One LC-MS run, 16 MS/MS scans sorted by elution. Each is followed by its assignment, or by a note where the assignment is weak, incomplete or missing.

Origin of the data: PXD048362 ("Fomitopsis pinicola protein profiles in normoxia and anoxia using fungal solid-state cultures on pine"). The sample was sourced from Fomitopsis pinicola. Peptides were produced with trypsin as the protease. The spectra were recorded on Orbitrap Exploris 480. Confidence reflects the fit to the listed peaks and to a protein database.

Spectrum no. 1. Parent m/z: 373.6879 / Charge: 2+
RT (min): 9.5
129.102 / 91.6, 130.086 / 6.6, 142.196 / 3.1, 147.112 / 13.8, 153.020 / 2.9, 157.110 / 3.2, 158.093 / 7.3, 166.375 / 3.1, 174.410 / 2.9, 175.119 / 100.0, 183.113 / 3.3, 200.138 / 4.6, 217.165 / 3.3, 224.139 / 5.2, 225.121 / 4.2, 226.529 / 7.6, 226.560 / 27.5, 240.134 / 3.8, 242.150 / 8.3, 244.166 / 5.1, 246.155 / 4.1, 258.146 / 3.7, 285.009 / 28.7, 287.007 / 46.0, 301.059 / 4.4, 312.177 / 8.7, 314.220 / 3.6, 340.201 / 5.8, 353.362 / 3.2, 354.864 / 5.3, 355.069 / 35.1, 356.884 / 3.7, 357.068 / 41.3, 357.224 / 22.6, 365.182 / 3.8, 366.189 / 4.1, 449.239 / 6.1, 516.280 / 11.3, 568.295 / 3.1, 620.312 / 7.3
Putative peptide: no confident match

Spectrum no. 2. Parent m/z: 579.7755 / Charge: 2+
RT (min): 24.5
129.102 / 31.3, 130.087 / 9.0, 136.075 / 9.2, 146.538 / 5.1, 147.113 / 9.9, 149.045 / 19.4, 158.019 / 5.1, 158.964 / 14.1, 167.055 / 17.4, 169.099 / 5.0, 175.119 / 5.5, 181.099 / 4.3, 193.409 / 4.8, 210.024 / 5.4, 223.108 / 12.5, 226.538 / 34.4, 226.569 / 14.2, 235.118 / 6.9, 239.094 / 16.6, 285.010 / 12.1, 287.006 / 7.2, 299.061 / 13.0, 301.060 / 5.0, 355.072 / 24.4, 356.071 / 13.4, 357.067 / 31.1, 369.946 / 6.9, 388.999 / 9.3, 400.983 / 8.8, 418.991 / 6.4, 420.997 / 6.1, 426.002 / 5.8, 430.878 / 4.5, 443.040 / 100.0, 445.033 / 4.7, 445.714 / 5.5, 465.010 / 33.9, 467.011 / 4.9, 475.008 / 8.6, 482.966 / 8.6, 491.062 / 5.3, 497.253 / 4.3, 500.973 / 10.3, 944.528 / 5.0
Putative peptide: unknown

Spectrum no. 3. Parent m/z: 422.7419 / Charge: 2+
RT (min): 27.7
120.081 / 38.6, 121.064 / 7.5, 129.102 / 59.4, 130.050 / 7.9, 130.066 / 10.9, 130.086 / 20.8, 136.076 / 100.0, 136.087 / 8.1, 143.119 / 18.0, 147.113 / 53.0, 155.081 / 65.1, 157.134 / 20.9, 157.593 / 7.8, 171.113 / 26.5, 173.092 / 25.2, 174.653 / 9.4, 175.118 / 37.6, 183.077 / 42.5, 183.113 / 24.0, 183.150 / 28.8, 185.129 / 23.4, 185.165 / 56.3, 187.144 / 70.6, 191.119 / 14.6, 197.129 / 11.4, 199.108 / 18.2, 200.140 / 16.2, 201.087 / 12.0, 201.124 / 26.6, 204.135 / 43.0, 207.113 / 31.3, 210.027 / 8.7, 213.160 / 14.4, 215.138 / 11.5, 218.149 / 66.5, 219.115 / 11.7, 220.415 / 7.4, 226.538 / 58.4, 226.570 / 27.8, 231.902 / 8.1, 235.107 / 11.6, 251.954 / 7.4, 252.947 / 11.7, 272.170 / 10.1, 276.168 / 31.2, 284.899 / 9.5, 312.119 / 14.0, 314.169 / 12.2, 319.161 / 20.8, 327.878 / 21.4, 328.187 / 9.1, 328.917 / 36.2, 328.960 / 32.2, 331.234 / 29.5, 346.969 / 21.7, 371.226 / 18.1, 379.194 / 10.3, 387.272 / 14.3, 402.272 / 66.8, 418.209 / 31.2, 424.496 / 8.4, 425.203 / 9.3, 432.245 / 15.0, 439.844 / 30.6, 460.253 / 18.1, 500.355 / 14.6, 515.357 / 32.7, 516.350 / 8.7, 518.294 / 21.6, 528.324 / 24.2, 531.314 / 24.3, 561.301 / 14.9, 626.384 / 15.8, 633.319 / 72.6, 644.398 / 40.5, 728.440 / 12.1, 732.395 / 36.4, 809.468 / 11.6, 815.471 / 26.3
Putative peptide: EAELALAK
Assignment confidence: almost certain, 98%
Calculated monoisotopic mass: 843.4702 Da | Precursor error: -1.1 ppm | Explained intensity: 27%
Fragment assignments:
129.102: y1-H2O
130.086: y1-NH3
147.113: y1
173.092: a2
183.077: b2-H2O
200.140: y2-H2O
201.087: b2
201.124: y2-NH3
218.149: y2
312.119: b3-H2O
314.169: int(AEL)
331.234: y3
402.272: y4
425.203: b4-H2O
515.357: y5
626.384: y6-H2O
644.398: y6

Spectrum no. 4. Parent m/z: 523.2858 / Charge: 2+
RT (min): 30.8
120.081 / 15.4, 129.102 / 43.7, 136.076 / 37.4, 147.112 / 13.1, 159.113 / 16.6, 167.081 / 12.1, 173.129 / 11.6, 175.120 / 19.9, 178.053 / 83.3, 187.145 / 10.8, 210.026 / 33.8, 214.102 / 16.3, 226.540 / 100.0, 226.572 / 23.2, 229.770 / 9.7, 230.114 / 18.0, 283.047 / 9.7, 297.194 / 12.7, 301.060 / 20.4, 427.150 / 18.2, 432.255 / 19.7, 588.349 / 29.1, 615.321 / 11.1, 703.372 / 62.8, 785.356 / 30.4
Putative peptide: AGTIDGVVTGR
Assignment confidence: highly likely, 90%
Calculated monoisotopic mass: 1044.5564 Da | Precursor error: +0.6 ppm | Explained intensity: 22%
Fragment assignments:
175.120: y1
230.114: b3
432.255: y4
588.349: y6
703.372: y7

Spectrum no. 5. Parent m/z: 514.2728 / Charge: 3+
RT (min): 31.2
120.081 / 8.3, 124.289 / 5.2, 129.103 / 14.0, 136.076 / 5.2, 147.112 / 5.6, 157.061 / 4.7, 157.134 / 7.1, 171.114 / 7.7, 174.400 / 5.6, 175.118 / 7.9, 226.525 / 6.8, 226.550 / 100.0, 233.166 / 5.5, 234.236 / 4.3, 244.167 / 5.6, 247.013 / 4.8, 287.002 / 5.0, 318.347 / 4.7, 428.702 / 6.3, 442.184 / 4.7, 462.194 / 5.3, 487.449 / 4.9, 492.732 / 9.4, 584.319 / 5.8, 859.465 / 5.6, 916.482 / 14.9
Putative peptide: GLGLPEEPFPYPPK
Assignment confidence: about even, 55%
Fragment assignments:
120.081: F immonium
129.103: y1-H2O
136.076: Y immonium
147.112: y1
171.114: b2
244.167: y2
584.319: y5-NH3

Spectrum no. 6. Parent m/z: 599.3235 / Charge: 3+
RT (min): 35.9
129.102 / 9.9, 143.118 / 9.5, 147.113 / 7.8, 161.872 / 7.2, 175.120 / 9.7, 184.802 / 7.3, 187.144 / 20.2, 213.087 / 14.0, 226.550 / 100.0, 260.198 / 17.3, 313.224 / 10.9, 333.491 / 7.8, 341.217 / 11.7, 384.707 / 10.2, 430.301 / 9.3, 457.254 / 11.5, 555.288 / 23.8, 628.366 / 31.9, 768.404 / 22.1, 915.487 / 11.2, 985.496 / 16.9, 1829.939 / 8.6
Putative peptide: RKGDVPDLTADPALAEK
Assignment confidence: highly likely, 90%
Calculated monoisotopic mass: 1794.9476 Da | Precursor error: +0.6 ppm | Explained intensity: 28%
Fragment assignments:
129.102: y1-H2O
147.113: y1
384.707: b7^2
457.254: b4
628.366: y6
768.404: b7
915.487: y9

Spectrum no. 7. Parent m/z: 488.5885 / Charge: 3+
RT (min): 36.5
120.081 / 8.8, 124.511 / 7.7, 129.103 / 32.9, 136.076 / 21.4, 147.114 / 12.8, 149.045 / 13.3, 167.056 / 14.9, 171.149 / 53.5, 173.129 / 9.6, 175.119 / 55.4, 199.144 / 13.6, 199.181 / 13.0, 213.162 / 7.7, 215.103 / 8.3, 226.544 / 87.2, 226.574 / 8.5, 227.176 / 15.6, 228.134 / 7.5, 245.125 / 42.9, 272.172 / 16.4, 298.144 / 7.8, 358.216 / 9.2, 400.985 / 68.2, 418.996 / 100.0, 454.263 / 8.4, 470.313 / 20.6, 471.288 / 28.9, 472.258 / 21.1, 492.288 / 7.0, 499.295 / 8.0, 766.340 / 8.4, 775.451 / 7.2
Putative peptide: no peptide assigned

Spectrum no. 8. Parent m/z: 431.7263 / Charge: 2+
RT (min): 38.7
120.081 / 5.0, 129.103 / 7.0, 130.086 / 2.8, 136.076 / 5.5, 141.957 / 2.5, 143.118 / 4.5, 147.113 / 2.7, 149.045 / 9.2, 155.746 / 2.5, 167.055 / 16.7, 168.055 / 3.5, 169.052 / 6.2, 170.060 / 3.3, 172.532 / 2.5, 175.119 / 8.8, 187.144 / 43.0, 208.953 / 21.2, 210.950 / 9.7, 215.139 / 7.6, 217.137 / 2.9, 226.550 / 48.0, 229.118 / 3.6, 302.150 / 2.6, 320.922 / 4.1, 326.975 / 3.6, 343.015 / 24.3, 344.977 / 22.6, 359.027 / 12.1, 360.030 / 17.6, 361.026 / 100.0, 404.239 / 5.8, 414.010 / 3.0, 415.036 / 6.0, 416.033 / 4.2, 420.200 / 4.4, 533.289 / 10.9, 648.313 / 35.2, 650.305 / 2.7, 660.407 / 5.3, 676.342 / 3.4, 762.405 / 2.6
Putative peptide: TLDLMNR
Assignment confidence: about even, 45%
Fragment assignments:
175.119: y1
187.144: a2
215.139: b2
420.200: y3
533.289: y4
648.313: y5

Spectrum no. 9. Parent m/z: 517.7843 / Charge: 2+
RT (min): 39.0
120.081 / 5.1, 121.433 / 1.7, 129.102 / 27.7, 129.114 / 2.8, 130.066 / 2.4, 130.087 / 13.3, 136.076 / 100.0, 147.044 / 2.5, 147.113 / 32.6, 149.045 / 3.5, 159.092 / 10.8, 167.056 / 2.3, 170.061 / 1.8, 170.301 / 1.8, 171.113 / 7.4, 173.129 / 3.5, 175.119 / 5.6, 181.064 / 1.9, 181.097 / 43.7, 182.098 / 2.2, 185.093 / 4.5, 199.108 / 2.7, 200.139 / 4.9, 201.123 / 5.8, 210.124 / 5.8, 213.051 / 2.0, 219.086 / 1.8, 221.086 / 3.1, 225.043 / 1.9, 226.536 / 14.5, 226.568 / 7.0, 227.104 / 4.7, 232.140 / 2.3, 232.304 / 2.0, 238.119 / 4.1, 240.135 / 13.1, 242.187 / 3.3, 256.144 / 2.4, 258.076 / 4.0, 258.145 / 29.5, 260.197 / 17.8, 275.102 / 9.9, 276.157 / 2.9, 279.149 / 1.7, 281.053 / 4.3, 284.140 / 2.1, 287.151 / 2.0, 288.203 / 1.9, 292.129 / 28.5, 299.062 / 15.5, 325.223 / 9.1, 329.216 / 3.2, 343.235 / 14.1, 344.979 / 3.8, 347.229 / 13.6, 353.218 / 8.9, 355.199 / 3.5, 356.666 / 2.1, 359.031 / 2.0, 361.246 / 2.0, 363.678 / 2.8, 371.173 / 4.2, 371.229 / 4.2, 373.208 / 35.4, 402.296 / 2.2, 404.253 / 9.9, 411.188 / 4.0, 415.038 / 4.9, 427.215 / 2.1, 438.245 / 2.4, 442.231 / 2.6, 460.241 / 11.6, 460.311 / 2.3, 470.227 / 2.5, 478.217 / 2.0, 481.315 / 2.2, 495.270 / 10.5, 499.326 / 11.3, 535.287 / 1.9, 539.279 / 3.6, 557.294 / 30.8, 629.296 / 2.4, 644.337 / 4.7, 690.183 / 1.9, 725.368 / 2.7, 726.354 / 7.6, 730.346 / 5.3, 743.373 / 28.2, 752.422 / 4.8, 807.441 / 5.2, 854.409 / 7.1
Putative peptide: unknown

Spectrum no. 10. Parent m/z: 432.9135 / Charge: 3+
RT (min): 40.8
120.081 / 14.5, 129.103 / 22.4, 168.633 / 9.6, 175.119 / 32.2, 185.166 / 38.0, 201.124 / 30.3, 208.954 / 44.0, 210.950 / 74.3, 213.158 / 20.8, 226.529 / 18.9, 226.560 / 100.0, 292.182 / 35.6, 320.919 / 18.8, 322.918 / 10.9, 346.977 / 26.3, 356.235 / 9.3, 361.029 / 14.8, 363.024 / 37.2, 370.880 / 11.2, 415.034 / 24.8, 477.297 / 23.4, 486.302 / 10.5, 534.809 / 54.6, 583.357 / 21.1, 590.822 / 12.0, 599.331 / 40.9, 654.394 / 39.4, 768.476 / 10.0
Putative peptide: VEDLERVPALR
Assignment confidence: highly likely, 95%
Calculated monoisotopic mass: 1295.7197 Da | Precursor error: -0.8 ppm | Explained intensity: 25%
Fragment assignments:
175.119: y1
201.124: a2
356.235: y6^2
477.297: y8^2
534.809: y9^2
590.822: y10-NH3^2
599.331: y10^2

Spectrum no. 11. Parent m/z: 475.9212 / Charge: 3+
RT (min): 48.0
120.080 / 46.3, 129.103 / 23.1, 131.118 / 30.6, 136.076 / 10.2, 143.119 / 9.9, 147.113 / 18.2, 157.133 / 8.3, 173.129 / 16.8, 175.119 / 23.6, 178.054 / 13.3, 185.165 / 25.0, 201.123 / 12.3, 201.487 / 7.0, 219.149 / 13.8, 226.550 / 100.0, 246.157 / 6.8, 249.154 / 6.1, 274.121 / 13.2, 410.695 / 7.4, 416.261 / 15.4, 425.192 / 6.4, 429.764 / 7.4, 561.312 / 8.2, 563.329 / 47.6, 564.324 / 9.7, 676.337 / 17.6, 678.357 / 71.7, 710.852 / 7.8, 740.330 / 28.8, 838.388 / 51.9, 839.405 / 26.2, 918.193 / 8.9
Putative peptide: unidentified

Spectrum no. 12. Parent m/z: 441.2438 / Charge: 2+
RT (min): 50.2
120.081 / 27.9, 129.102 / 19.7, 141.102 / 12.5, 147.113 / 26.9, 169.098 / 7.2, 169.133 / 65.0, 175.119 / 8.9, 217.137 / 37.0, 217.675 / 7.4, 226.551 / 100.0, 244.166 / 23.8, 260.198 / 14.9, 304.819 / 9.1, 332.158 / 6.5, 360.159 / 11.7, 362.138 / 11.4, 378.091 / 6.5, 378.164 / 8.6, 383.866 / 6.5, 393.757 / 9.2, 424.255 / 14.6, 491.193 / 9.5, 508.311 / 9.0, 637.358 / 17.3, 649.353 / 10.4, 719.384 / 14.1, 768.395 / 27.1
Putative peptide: LMETFIK
Assignment confidence: highly likely, 90%
Calculated monoisotopic mass: 880.4728 Da | Precursor error: +0.3 ppm | Explained intensity: 40%
Fragment assignments:
120.081: F immonium
129.102: y1-H2O
147.113: y1
217.137: a2
260.198: y2
360.159: int(ETF-H2O)
362.138: int(MET)
378.164: int(ETF)
508.311: y4
637.358: y5
768.395: y6

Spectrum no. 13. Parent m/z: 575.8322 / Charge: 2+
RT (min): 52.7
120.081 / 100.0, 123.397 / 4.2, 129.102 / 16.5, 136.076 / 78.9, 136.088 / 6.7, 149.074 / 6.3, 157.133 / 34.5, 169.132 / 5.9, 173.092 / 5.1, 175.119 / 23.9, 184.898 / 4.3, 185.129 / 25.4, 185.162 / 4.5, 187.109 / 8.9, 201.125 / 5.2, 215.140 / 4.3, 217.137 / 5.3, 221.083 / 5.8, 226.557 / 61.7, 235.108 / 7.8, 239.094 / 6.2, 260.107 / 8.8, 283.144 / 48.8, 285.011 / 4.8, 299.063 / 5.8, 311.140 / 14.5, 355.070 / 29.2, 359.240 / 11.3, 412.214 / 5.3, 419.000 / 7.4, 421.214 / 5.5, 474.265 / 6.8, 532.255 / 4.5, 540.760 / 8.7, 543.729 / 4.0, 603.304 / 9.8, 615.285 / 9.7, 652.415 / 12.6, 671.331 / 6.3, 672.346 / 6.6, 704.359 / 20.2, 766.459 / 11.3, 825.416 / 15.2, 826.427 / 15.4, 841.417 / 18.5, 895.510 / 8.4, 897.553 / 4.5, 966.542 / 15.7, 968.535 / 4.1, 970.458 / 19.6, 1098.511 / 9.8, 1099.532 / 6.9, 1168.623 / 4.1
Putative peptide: ALAENPLLGPR
Assignment confidence: highly likely, 85%
Calculated monoisotopic mass: 1149.6506 Da | Precursor error: -0.7 ppm | Explained intensity: 17%
Fragment assignments:
157.133: a2
175.119: y1
185.129: b2
652.415: y6
766.459: y7
895.510: y8
966.542: y9
Probable second peptide in the scan: FYALMQEHTEDLAR (3+, m/z 575.28): b2 311.140, y3 359.240, y4 474.265, y6 704.359, y7 841.417, y8 970.458

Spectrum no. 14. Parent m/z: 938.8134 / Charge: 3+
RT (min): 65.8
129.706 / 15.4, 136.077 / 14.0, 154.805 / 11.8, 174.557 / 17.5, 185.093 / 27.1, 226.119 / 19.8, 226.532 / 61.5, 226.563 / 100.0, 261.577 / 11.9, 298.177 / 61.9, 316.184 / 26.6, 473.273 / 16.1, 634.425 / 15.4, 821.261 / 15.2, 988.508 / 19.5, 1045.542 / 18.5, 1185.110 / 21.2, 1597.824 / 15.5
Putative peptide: TTLMPQFLTQGPPATANGPPSPHPTQK
Assignment confidence: about even, 60%
Fragment assignments:
185.093: b2-H2O
298.177: b3-H2O
316.184: b3
473.273: y4
988.508: y9
1045.542: y10

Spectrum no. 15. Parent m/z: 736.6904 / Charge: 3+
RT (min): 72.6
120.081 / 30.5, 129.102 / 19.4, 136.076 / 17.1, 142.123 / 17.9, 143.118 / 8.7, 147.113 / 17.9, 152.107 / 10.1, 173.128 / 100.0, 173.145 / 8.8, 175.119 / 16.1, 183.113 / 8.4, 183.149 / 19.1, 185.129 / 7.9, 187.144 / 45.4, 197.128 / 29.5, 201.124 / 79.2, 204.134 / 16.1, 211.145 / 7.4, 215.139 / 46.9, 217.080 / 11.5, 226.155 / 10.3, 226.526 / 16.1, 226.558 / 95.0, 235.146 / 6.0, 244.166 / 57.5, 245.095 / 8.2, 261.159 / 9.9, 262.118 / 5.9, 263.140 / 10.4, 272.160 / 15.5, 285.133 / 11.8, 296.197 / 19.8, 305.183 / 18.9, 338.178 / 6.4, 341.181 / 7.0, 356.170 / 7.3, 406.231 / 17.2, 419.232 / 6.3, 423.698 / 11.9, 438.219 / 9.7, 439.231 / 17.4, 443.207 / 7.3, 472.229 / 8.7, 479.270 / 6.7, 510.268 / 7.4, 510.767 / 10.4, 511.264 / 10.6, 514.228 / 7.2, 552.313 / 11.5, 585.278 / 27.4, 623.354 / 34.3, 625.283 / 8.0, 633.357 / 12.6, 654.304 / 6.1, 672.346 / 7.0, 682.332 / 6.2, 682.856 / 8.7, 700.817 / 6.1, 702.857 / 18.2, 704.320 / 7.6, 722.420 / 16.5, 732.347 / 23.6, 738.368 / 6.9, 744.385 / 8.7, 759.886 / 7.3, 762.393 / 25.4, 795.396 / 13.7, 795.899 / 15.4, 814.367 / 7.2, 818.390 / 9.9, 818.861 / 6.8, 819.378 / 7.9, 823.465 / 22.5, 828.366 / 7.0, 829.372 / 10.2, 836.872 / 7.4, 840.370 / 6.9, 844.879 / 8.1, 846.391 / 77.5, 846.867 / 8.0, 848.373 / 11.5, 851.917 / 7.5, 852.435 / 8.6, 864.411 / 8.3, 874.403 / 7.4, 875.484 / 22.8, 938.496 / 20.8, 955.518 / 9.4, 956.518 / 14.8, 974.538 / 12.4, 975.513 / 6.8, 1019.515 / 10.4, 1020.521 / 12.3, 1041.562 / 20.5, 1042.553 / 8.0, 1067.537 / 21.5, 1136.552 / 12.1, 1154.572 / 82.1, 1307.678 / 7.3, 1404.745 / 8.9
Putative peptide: no peptide assigned

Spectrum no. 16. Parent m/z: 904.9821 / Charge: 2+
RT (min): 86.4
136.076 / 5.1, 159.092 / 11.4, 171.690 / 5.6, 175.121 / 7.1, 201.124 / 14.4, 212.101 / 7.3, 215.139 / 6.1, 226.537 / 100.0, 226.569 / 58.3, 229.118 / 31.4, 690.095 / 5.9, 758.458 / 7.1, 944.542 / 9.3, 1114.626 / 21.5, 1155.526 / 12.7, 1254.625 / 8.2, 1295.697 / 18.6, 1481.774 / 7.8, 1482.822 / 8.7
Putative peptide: VEVWSTYSVLLQQTR
Assignment confidence: highly likely, 90%
Calculated monoisotopic mass: 1807.9468 Da | Precursor error: +1.5 ppm | Explained intensity: 32%
Fragment assignments:
136.076: Y immonium
159.092: W immonium
175.121: y1
201.124: a2
229.118: b2
758.458: y6
944.542: y8
1295.697: y11
1481.774: y12